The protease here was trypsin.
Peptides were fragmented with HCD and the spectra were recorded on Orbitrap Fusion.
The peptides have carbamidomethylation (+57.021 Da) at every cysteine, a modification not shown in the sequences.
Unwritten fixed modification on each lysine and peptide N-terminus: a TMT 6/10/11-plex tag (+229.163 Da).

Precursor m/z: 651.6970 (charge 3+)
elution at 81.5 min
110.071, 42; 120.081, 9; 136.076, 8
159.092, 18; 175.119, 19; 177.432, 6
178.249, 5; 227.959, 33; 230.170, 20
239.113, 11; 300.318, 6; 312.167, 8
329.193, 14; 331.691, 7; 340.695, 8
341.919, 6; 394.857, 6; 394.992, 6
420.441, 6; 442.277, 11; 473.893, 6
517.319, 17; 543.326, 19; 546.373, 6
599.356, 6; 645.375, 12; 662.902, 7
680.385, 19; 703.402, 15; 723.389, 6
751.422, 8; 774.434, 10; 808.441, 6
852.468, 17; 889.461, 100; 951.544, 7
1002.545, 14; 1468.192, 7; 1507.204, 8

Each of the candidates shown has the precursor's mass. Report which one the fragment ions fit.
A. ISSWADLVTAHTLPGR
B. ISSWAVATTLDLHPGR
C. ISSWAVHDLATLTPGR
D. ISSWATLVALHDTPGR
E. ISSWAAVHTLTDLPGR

ISSWADLVTAHTLPGR (A). Matched b and y ions per candidate: 14 for A, 5 for B, 6 for C, 5 for D and 6 for E.

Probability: 99%
What each peak is:
| m/z | ion |
|---|---|
| 110.071 | immonium H |
| 159.092 | immonium W |
| 175.119 | y1 |
| 230.170 | intact tag |
| 239.113 | int HT |
| 312.167 | y3-NH3 |
| 329.193 | y3 |
| 331.691 | y6-H2O²⁺ |
| 340.695 | y6²⁺ |
| 442.277 | y4 |
| 517.319 | b3 |
| 543.326 | y5 |
| 680.385 | y6 |
| 703.402 | b4 |
| 751.422 | y7 |
| 774.434 | b5 |
| 852.468 | y8 |
| 889.461 | b6 |
| 951.544 | y9 |
| 1002.545 | b7 |